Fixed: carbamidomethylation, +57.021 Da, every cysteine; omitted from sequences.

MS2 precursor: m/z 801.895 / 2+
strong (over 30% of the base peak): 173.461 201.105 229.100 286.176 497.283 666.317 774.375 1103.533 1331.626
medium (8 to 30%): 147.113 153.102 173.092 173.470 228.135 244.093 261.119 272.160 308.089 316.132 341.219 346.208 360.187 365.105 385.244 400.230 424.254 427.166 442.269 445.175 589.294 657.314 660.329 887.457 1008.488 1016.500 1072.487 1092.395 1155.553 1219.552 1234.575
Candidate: TGIPMSEINANEAQK (0.99)
Modifications: none
Chemical formula: C66H111N19O25S
Theoretical neutral mass: 1601.7719 Da
Intensity explained: 40%
Bond coverage: 10 of 14
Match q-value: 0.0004
Precursor neutral mass: 1601.775 Da
Order not shown by the fragments: T1-I3, N11-E12, A13-Q14
Peak annotations: 147.113 -> y1; 272.160 -> b3; 316.132 -> int PMS; 346.208 -> y3; 445.175 -> int PMSE; 589.294 -> y5; 657.314 -> y12-H2O++; 660.329 -> y6; 666.317 -> y12++; 774.375 -> y7; 887.457 -> y8; 1016.500 -> y9; 1103.533 -> y10; 1234.575 -> y11; 1331.626 -> y12

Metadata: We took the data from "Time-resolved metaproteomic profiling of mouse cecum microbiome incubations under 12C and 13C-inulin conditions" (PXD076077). The digestion used trypsin. The instrument in this experiment was Orbitrap Fusion; ions were fragmented by HCD.